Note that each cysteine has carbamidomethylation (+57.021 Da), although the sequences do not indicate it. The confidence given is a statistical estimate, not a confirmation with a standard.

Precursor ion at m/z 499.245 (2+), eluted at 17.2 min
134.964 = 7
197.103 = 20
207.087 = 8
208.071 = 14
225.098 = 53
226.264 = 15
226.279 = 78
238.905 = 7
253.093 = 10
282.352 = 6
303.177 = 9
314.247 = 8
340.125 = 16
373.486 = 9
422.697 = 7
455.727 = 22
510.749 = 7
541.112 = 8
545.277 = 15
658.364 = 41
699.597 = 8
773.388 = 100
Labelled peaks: 303.177 y2 +QR, 545.277 y4 +QN, 658.364 y5 +I, 773.388 y6 +D, 455.727 y7++ +H, 225.098 b2 +SH, 340.125 b3 +D, 207.087 b2-H2O, 197.103 a2, 253.093 int(HD)
Call: SHDIQNQR
Probability: 0.99
Modifications: none | Calculated mass: 996.4737 Da | Matched intensity: 63% | Bonds covered: 5 of 7 | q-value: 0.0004 | Observed mass: 996.475 Da | Order taken from the database: Q5-N6, Q7-R8

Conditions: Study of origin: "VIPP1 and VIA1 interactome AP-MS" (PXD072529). Organisms in this study: Synechocystis sp. PCC 6803 and Chlamydomonas reinhardtii. Sample conditions: extract: co-immunoprecipitation eluate, in-gel trypsin digest. Digestion was done with trypsin. Fragmentation used: HCD.